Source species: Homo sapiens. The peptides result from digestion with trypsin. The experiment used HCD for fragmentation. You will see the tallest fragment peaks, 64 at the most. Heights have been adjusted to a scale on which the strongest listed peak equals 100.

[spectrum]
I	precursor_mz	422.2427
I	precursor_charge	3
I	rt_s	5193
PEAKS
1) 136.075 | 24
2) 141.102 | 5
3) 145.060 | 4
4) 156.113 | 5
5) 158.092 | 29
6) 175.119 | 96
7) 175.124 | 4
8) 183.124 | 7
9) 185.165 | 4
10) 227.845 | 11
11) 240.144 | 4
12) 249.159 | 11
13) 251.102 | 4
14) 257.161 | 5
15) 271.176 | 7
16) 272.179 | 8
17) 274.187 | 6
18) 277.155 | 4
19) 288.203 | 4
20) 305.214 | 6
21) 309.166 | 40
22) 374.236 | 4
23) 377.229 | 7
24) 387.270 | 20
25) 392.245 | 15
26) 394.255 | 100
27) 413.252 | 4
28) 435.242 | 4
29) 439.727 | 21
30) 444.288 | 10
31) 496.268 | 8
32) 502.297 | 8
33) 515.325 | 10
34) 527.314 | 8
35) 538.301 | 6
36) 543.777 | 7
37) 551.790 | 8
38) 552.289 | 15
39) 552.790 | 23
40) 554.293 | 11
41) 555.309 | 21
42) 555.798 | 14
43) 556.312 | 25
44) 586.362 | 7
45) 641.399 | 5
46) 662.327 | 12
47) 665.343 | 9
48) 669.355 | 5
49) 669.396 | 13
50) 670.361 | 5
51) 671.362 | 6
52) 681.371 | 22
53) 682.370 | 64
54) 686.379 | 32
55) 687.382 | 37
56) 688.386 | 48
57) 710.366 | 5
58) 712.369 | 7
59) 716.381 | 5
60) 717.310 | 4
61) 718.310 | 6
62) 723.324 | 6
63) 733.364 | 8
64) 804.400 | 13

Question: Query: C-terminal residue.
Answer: R, arginine.

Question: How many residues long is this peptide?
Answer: Its length is 8 residues.

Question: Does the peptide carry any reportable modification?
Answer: Yes, list a TMTpro tag on the N-terminus and carbamidomethylation on C4.

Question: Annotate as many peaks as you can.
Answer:
175.119,y1
274.187,y2
387.270,y3
502.297,y4
662.327,y5
733.364,y6
804.400,y7
439.727,b5^2
496.268,b6^2
158.092,y1-NH3
257.161,y2-NH3
515.325,b2-NH3
586.362,b3-NH3
305.214,tag ion

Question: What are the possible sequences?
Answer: (+304.21)-RAAC(+57.02)DLVR [0.99]

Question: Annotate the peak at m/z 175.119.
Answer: The peak at m/z 175.119 comes from y1, that is, the last residue (R), charge 1+.